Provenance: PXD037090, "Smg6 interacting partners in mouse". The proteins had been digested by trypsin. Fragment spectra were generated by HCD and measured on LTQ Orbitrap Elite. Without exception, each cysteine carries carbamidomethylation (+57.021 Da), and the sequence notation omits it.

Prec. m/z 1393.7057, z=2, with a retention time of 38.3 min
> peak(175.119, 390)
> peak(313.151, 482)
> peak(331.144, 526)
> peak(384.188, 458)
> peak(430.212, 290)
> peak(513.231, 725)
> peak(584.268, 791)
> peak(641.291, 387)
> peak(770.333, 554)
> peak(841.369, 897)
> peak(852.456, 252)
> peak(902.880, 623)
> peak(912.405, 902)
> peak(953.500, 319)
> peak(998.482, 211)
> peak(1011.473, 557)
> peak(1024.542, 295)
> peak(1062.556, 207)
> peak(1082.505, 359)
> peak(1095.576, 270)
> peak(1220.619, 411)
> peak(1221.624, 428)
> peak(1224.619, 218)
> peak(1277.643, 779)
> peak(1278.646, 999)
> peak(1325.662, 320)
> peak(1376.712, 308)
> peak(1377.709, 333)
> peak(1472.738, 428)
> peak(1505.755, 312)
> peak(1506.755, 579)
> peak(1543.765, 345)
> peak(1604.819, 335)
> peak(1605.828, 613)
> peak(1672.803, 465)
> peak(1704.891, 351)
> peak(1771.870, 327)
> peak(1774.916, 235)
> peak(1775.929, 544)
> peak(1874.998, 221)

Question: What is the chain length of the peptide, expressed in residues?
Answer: 26 residues long.

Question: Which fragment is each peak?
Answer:
175.12: y1+
852.46: y8+
953.50: y9+
1024.54: y10+
1095.58: y11+
1224.62: y12+
1325.66: y13+
1472.74: y14+
1543.77: y15+
1672.80: y16+
1771.87: y17+
331.14: b3+
430.21: b4+
998.48: b9-NH3+

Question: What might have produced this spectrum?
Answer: CGLVMLNNLVEAFTEAATGSSSVFLR (90%)

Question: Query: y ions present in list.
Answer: y1, y8, y9, y10, y11, y12, y13, y14, y15, y16 and y17.

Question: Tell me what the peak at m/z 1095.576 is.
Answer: For m/z 1095.576, the assignment is y11+: the last 11 residues (AATGSSSVFLR), charge 1+.

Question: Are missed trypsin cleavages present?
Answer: Zero.